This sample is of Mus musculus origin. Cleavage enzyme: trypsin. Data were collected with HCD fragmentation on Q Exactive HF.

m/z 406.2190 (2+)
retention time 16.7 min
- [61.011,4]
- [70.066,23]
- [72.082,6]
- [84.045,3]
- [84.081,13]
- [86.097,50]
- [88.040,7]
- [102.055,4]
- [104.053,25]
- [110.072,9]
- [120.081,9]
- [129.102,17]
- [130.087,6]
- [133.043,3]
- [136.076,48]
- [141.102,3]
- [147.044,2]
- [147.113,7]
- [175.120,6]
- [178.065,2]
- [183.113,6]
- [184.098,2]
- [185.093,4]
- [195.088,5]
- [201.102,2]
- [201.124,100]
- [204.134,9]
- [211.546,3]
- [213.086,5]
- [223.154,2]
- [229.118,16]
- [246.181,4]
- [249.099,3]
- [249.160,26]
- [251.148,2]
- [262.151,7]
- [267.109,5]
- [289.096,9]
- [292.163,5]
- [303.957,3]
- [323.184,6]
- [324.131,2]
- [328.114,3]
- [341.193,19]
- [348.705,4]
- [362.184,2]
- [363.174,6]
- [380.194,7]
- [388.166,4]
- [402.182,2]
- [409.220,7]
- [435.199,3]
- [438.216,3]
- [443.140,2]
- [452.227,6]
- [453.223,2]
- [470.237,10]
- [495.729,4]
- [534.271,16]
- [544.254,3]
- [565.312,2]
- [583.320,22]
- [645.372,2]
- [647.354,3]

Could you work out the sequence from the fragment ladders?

The precursor at m/z 406.2190 with charge 2+ has a neutral mass of 810.423 Da.

y-ion ladder, read starting at the C-terminus, from H2O plus a proton (19.018):
y1 147.113: +128.095 = K
y2 204.134: +57.021 = G
y3 341.193: +137.059 = H
y4 470.237: +129.044 = E
y5 583.320: +113.083 = L/I
Last y -> MH+ (whole peptide): 228.11 = a gap that could be D + L/I, or E + V, or M + P

Putting the steps together: [228.11]LEHGK. This is not a full sequence. L = Leu or Ile.

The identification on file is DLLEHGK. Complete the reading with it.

- DL: calculated 228.111, observed 228.11
Peptide mass: 810.424 Da (calculated).

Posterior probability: 0.99
Assigned peaks: 84.05 = E-18 immonium, 84.08 = K-17 immonium, 86.10 = L/I immonium, 88.04 = a_1, 102.06 = E immonium, 110.07 = H immonium, 129.10 = y_1-18, 130.09 = y_1-17, 147.11 = y_1, 195.09 = HG internal, 201.12 = a_2, 204.13 = y_2, 229.12 = b_2, 249.10 = EH-18 internal, 267.11 = EH internal, 292.16 = y_5(2+), 323.18 = y_3-18, 324.13 = EHG internal, 341.19 = y_3, 348.71 = y_6(2+), 362.18 = LEH-18 internal, 380.19 = LEH internal, 452.23 = y_4-18, 470.24 = y_4, 565.31 = y_5-18, 583.32 = y_5